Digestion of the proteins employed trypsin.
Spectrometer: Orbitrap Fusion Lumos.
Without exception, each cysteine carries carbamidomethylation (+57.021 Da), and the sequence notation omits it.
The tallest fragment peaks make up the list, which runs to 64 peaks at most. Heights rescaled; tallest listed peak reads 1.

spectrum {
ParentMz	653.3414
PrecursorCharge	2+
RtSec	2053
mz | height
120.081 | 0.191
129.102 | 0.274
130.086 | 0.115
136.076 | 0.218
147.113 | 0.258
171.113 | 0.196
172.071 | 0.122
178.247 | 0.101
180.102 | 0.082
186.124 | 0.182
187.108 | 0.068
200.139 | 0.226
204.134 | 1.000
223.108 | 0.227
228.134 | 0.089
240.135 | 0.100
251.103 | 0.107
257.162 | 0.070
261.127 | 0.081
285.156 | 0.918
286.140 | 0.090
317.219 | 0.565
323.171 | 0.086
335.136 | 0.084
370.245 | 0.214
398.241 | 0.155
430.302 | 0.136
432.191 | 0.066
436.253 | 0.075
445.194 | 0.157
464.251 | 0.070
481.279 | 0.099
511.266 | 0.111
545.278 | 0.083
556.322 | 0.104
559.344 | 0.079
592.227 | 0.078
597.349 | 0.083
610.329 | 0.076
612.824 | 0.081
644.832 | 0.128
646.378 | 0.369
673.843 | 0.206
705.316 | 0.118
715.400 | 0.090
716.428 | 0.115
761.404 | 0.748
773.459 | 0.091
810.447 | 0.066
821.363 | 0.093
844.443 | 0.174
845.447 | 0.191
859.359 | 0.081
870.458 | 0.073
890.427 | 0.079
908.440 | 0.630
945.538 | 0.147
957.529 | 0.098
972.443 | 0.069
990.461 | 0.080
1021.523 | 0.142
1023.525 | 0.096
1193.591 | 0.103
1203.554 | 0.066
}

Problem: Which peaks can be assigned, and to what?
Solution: 147.113 is y1 +K; 204.134 is y2 +G; 317.219 is y3 +I; 430.302 is y4 +I; 559.344 is y5 +E; 646.378 is y6 +S; 761.404 is y7 +N(+0.98); 908.440 is y8 +M(+15.99); 1021.523 is y9 +L; 511.266 is y9(2+); 171.113 is b2 +LG; 285.156 is b3 +N; 398.241 is b4 +L; 545.278 is b5 +M(+15.99); 129.102 is y1-H2O; 130.086 is y1-NH3; 186.124 is y2-H2O; 187.108 is y2-NH3; 844.443 is y8-CH4SO; 890.427 is y8-H2O; 957.529 is y9-CH4SO; 481.279 is b5-CH4SO; 972.443 is b9-NH3; 257.162 is a3; 370.245 is a4; 644.832 is precursor-NH3(2+); 172.071 is int. GN; 200.139 is int. NL-CO; 228.134 is int. NL; 261.127 is int. LM(+15.99); 432.191 is int. GNLM(+15.99); 445.194 is int. N(+0.98)SEI

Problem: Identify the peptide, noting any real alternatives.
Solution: {"LGNLM(+15.99)N(+0.98)SEIIGK": "99%"}

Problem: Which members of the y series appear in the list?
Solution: y1, y2, y3, y4, y5, y6, y7, y8 and y9.

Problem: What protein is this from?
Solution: Phosphatidylglycerol--prolipoprotein diacylglyceryl transferase (lgt, A0A1P8JIK7), residues 158 to 169.